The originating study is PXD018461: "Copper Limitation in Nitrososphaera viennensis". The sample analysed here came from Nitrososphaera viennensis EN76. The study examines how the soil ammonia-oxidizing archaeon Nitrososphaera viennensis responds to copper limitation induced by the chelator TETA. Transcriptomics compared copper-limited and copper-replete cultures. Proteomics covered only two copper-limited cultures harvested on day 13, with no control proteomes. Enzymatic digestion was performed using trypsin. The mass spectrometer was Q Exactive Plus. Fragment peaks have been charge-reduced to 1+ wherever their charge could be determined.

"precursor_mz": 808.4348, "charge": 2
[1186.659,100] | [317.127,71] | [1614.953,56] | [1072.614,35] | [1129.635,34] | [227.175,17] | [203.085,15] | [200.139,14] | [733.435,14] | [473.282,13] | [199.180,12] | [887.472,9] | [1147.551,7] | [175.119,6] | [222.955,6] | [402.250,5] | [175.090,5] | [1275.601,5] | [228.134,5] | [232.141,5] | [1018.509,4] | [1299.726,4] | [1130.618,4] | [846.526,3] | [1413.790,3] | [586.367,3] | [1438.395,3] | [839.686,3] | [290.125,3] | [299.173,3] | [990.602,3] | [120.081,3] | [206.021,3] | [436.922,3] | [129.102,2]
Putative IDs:
- MANLGGPELFLAGIGR (confident, 99%)
PTMs: none | Elemental formula: C72H118N20O20S | Intensity explained: 70% | Bonds covered: 12 of 15 | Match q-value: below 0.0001 | Protein match: Zinc-ribbon domain-containing protein (NVIE_024670, A0A060HTD4) | Location: 32-47 | Organism: Nitrososphaera viennensis | Observed mass: 1614.855 Da | Residues the ladder does not order: M1-A2, P7-E8, G13-I14
Fragment matches:
120.081  imm F
175.090  a(2)
175.119  y(1)
200.139  int NL-CO
203.085  b(2)
228.134  int NL
232.141  y(2)
299.173  int ANL
317.127  b(3)
402.250  y(4)
473.282  y(5)
586.367  y(6)
733.435  y(7)
846.526  y(8)
1072.614  y(10)
1129.635  y(11)
1186.659  y(12)
1413.790  y(14)